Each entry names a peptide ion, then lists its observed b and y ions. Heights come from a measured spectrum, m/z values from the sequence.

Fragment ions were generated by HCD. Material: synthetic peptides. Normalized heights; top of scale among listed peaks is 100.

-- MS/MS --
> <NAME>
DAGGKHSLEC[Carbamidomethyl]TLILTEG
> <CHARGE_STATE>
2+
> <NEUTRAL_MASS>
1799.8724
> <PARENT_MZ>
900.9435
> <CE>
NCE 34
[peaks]
187.07(83) "b2"
205.08(15) "y2"
244.09(10) "b3"
301.11(5) "b4"
306.13(37) "y3"
419.21(9) "y4"
429.21(7) "b5"
448.22(17) "b9++"
528.23(24) "b10++"
566.27(5) "b6"
578.76(71) "b11++"
635.30(100) "b12++"
653.30(18) "b7"
691.84(31) "b13++"
748.38(11) "b14++"
766.38(23) "b8"
895.43(39) "b9"
1055.46(14) "b10"
1156.51(11) "b11"
1269.59(29) "b12"
1382.67(11) "b13"

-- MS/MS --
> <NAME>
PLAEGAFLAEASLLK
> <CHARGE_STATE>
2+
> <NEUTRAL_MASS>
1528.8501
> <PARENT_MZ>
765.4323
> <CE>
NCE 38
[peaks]
147.11(31) "y1"
211.14(100) "b2"
260.20(23) "y2"
282.18(52) "b3"
373.28(9) "y3"
411.22(16) "b4"
460.31(19) "y4"
468.25(7) "b5"
531.35(21) "y5"
539.28(10) "b6"
686.35(12) "b7"
731.43(25) "y7"
799.43(9) "b8"
844.51(16) "y8"
870.47(4) "b9"
991.58(16) "y9"
999.51(7) "b10"
1062.62(5) "y10"
1119.64(16) "y11"
1319.72(21) "y13"
1432.80(6) "y14"

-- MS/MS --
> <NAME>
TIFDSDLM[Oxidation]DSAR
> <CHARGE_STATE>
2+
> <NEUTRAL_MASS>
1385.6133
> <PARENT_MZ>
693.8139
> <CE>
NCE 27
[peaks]
175.12(1) "y1"
215.14(47) "b2"
246.16(1) "y2"
333.19(6) "y3"
362.21(3) "b3"
448.22(6) "y4"
455.70(4) "y8++"
477.23(2) "b4"
513.21(1) "y9++"
586.75(32) "y10++"
595.25(10) "y5"
643.29(2) "y11++"
679.29(1) "b6"
708.33(11) "y6"
823.36(12) "y7"
910.39(32) "y8"
1025.42(37) "y9"
1172.49(100) "y10"

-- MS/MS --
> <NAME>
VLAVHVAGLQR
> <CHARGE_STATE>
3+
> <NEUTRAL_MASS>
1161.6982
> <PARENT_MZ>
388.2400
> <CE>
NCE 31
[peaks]
175.12(11) "y1"
213.16(9) "b2"
260.67(1) "b5++"
284.20(2) "b3"
303.18(3) "y2"
390.73(75) "y7++"
416.26(3) "y3"
440.26(10) "y8++"
473.28(22) "y4"
475.78(13) "y9++"
520.32(6) "b5"
532.32(12) "y10++"
544.32(100) "y5"
643.39(81) "y6"
780.45(34) "y7"
879.52(4) "y8"
950.55(1) "y9"

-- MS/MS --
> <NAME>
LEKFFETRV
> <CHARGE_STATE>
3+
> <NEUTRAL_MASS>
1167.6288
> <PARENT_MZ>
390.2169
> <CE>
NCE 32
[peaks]
118.09(1) "y1"
243.13(4) "b2"
274.19(6) "y2"
326.18(1) "y5++"
371.23(1) "b3"
375.24(71) "y3"
399.71(1) "y6++"
463.76(11) "y7++"
504.28(55) "y4"
518.30(6) "b4"
528.28(3) "y8++"
651.35(77) "y5"
798.41(100) "y6"
926.51(1) "y7"

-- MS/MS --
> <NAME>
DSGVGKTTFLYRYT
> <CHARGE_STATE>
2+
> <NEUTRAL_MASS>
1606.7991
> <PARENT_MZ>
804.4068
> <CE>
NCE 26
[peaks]
120.07(1) "y1"
203.07(3) "b2"
260.09(22) "b3"
283.13(4) "y2"
359.16(26) "b4"
416.18(14) "b5"
439.23(19) "y3"
447.22(1) "b9++"
544.27(10) "b6"
596.82(13) "y9++"
602.29(24) "y4"
625.33(49) "y10++"
645.32(20) "b7"
663.35(38) "b12++"
674.87(14) "y11++"
703.38(35) "y12++"
715.38(20) "y5"
744.88(37) "b13++"
746.37(7) "b8"
746.89(100) "y13++"
862.45(20) "y6"
893.44(5) "b9"
963.49(30) "y7"
1006.52(5) "b10"
1064.54(60) "y8"
1169.58(3) "b11"
1192.64(7) "y9"
1249.66(21) "y10"

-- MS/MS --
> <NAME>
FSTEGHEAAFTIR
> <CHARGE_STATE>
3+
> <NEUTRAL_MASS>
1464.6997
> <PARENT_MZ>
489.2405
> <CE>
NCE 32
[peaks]
175.12(22) "y1"
235.11(23) "b2"
288.20(8) "y2"
389.25(23) "y3"
394.66(2) "b7++"
472.75(47) "y8++"
501.26(50) "y9++"
536.32(33) "y4"
565.78(27) "y10++"
607.36(38) "y5"
616.31(65) "y11++"
659.82(94) "y12++"
678.39(90) "y6"
807.44(100) "y7"
930.40(3) "b9"
944.49(13) "y8"
1001.52(27) "y9"
1130.56(11) "y10"

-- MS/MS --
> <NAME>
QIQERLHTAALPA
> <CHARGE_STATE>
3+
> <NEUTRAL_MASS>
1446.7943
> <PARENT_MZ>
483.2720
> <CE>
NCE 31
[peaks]
187.11(100) "y2"
242.15(4) "b2"
453.25(11) "b7++"
503.78(22) "b8++"
539.29(47) "b9++"
539.80(12) "y10++"
574.81(80) "b10++"
631.35(7) "b11++"
655.35(1) "b5"
768.44(4) "b6"
905.50(4) "b7"
1148.62(5) "b10"